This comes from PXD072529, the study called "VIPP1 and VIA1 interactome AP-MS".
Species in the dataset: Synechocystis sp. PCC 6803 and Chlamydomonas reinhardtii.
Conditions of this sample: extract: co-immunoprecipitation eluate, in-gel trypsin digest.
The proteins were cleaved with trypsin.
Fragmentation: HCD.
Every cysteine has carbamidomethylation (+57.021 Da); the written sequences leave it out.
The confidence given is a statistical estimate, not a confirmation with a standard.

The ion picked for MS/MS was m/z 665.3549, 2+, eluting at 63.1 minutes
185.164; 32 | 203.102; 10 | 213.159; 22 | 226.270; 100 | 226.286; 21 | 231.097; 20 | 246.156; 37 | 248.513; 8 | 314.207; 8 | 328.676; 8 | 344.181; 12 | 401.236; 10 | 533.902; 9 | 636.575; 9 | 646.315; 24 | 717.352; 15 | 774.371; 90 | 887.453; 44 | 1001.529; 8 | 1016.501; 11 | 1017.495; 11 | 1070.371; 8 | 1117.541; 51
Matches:
  VITELGAADVDAR: near certain
Molecular formula: C56H96N16O21; Monoisotopic mass: 1328.6936 Da; Precursor error: +1.2 ppm; From protein: Uncharacterized protein (CHLRE_12g494100v5, A0A2K3D1T9); Position in protein: 876-888; Taxon: Chlamydomonas reinhardtii; Order not fixed by the main ion series: V1-I2, A8-D11, A12-R13
Peaks accounted for:
185.164	a2
203.102	internal TE-CO
213.159	b2
231.097	internal TE
246.156	y2
314.207	b3
344.181	internal ITE
646.315	y6
717.352	y7
774.371	y8
887.453	y9
1016.501	y10
1117.541	y11